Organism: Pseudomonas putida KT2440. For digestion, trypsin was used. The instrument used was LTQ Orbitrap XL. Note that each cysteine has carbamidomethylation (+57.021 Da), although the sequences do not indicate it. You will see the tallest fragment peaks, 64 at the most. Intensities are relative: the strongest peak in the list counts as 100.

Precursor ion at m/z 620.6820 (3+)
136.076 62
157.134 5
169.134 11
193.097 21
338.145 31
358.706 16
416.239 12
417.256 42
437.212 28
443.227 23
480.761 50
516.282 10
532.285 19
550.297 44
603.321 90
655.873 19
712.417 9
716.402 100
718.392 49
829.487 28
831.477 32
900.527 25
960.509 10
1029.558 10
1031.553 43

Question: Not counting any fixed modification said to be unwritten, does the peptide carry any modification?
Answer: None.

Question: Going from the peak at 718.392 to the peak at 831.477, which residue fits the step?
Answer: The difference is 113.085, which corresponds to leucine or isoleucine (L/I), residue mass 113.084.

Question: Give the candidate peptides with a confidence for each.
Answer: AEHVLPAIEAILADNRK (99%)

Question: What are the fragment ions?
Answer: b3 338.15, y6++ 358.71, b8++ 416.24, y3 417.26, b4 437.21, b9++ 480.76, b10++ 516.28, y4 532.29, b5 550.30, y5 603.32, y12++ 655.87, y13++ 712.42, y6 716.40, b7 718.39, y7 829.49, b8 831.48, y8 900.53, b9 960.51, y9 1029.56, b10 1031.55

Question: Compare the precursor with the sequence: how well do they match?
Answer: Using the theoretical m/z of 620.6828, one obtains an error of -1.2 ppm.

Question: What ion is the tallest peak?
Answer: m/z 716.402 is assigned as y6, that is, the last 6 residues (LADNRK), charge 1+.

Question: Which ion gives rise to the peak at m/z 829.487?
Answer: m/z 829.487 is y7: the last 7 residues (ILADNRK), charge 1+.